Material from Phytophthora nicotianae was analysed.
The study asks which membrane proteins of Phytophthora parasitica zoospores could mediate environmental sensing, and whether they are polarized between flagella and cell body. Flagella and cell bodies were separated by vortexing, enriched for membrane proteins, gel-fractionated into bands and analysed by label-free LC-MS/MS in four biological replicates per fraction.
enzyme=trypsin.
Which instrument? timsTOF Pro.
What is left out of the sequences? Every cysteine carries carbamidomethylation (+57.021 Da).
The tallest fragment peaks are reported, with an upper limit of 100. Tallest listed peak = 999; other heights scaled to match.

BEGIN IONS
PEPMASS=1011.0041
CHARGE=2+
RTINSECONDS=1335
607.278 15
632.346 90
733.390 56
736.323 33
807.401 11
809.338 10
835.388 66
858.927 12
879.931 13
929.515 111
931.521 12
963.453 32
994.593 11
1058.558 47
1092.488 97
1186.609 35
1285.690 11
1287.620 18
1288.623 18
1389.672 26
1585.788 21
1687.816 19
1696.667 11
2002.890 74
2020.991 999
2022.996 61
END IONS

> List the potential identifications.
VYASGEEVQEPVTPIQM[Oxidation]K
Estimated probability: 99%

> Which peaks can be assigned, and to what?
2020.99 [p]; 929.52 [y8]; 1092.49 [b10]; 632.35 [y5]; 835.39 [b8]; 733.39 [y6]; 1058.56 [y9]; 1186.61 [y10]; 736.32 [b7]; 963.45 [b9]; 1389.67 [b13]; 1687.82 [y15]; 1288.62 [b12]; 607.28 [b6]; 879.93 [y16²⁺]; 1285.69 [y11]

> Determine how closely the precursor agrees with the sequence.
Expected m/z 1010.9984; deviation +5.6 ppm.

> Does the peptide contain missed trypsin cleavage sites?
It has none.

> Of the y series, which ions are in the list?
y5, y6, y8, y9, y10, y11, y15 and y16.